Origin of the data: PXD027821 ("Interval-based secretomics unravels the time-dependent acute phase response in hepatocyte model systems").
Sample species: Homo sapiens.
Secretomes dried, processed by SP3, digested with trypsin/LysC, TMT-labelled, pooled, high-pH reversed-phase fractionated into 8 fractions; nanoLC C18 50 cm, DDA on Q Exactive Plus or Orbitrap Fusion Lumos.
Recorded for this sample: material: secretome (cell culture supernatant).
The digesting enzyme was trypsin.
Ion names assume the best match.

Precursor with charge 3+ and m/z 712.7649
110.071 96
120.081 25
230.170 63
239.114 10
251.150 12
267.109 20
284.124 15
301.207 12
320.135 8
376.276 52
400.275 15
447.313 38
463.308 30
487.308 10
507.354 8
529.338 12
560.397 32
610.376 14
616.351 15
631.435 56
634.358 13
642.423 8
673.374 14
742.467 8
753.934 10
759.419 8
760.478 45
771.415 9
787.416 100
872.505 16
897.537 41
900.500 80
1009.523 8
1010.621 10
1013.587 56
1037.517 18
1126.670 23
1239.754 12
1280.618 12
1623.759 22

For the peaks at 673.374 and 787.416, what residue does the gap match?
A difference of 114.042 is observed; it matches asparagine (N), residue mass 114.043.

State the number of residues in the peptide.
Its length is 16 residues.

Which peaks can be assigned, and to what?
376.276  y1 +K(+229.16)
447.313  y2 +A
560.397  y3 +L
631.435  y4 +A
760.478  y5 +E
897.537  y6 +H
1010.621  y7 +L
301.207  b1 +(+229.16)-A
400.275  b2 +V
487.308  b3 +S
616.351  b4 +E
673.374  b5 +G
787.416  b6 +N
900.500  b7 +L
1013.587  b8 +L
1126.670  b9 +L
1239.754  b10 +L
742.467  y5-H2O
872.505  b15-NH3²⁺
759.419  a6
239.114  internal HE-CO
251.150  internal LH
267.109  internal HE
110.071  immonium H
230.170  whole tag

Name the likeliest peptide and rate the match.
* (+229.16)-AVSEGNLLLLHEALAK(+229.16)	99%

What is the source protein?
PCI domain-containing protein 2 (PCID2, Q5JVF3), residues 285 to 300.

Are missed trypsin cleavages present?
The peptide contains none.